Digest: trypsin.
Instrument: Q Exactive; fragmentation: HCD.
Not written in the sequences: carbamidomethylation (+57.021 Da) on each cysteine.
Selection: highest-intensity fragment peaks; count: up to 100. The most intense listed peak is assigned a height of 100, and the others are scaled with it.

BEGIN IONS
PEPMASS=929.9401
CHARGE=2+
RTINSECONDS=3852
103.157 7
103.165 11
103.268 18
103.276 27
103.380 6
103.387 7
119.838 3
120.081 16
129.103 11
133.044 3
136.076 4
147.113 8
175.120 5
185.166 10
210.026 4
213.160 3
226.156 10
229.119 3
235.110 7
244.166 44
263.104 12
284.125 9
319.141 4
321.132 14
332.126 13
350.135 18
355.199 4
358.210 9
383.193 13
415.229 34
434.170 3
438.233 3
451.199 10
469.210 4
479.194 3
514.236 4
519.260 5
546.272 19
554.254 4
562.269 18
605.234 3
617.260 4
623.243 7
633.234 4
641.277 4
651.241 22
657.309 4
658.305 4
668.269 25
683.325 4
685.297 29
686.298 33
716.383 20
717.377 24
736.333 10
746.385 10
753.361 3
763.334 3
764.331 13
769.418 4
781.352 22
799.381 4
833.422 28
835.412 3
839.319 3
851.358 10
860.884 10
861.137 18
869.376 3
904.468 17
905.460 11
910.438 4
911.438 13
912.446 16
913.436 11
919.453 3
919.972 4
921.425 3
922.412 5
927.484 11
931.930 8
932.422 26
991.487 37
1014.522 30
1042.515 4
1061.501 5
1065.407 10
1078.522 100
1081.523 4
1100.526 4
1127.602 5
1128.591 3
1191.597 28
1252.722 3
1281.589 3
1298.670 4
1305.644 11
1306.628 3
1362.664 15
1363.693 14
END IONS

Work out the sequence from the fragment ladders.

The precursor has m/z 929.9401 and charge 2+, which gives a neutral mass of 1857.866 Da.

y series, C-terminal end first, starting from the mass of water plus a proton (19.018):
y1 147.113: +128.095 = K
y2 244.166: +97.053 = P
y3 358.210: +114.044 = N
y4 415.229: +57.019 = G
y5 562.269: +147.040 = M(+15.99)
y7 746.385: +184.116 = a mass that would fit A + L/I
y8 833.422: +87.037 = S
y9 904.468: +71.046 = A
y10 991.487: +87.019 = S
y11 1078.522: +87.035 = S
y12 1191.597: +113.075 = L/I
y13 1305.644: +114.047 = N
y14 1362.664: +57.020 = G
The whole peptide (MH+) lies 496.21 above the last y ion, matching a gap of unknown composition

b ladder (N-terminus first), start = proton (1.007):
b2 263.104: +262.097 = a mass that would fit D + F, or M + M
b3 350.135: +87.031 = S
b ion 668.269: +318.134 = a gap of unknown composition
b ion 781.352: +113.083 = L/I

Joining the ladders at b 350.135 and y 1362.664: 147.08 = F

From these steps alone: <gap 262.097>SFGNLSSAS<gap 184.116>M(+15.99)GNPK. I and L are not distinguished.

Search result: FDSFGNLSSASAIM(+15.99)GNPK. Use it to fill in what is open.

Gap 262.097 -> FD (262.095)
Gap 184.116 -> AI (184.121)
The whole peptide comes to 1857.857 Da, against 1857.866 measured.

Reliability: 0.99
Assignments:
- 147.113: y1
- 244.166: y2
- 358.210: y3
- 415.229: y4
- 562.269: y5
- 746.385: y7
- 833.422: y8
- 904.468: y9
- 991.487: y10
- 1078.522: y11
- 1191.597: y12
- 1305.644: y13
- 1362.664: y14
- 263.104: b2
- 350.135: b3
- 668.269: b6
- 781.352: b7
- 129.103: y1-H2O
- 226.156: y2-H2O
- 769.418: y8-CH4SO
- 1014.522: y11-CH4SO
- 1061.501: y11-NH3
- 1127.602: y12-CH4SO
- 1298.670: y14-CH4SO
- 332.126: b3-H2O
- 479.194: b4-H2O
- 651.241: b6-NH3
- 763.334: b7-H2O
- 764.331: b7-NH3
- 851.358: b8-NH3
- 235.110: a2
- 753.361: a7
- 921.425: prec-NH3²⁺
- 319.141: FGN internal
- 120.081: imm(F)